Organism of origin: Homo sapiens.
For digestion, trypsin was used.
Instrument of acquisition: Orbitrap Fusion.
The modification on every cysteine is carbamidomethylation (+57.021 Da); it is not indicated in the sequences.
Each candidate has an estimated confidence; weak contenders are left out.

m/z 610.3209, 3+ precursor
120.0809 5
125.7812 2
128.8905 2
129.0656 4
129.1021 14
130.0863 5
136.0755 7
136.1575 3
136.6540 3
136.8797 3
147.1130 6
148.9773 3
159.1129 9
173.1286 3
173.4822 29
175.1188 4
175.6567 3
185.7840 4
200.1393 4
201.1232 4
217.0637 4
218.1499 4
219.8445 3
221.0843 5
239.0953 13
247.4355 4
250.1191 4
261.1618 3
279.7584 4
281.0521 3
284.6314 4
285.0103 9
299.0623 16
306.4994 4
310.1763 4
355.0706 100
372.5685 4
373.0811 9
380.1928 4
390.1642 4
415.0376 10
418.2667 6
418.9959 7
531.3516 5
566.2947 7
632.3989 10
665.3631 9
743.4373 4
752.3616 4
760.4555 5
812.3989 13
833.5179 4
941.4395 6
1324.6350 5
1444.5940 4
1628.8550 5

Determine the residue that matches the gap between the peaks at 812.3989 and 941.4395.
A gap of 129.0406 fits glutamate (E), residue mass 129.0426.

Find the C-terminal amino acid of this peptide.
Lysine, written K.

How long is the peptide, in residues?
A total of 16 residues.

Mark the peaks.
{"y1": 147.1130, "y2": 218.1499, "y4": 418.2667, "y5": 531.3516, "y6": 632.3989, "y7": 760.4555, "b5": 566.2947, "b6": 665.3631, "b7": 812.3989, "b8": 941.4395, "y1-H2O": 129.1021, "y1-NH3": 130.0863, "y2-H2O": 200.1393, "y2-NH3": 201.1232, "y7-NH3": 743.4373, "a2": 159.1129, "int LHE": 380.1928}

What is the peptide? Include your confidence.
SVLHEVM(ox)EQQTLSIAK (near certain)

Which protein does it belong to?
DNA replication licensing factor MCM4 (MCM4, P33991), residues 585 to 600.

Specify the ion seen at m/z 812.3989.
m/z 812.3989 is b7: the first 7 residues (SVLHEVM), charge 1+.

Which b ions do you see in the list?
b5, b6, b7 and b8.

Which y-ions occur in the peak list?
y1, y2, y4, y5, y6 and y7.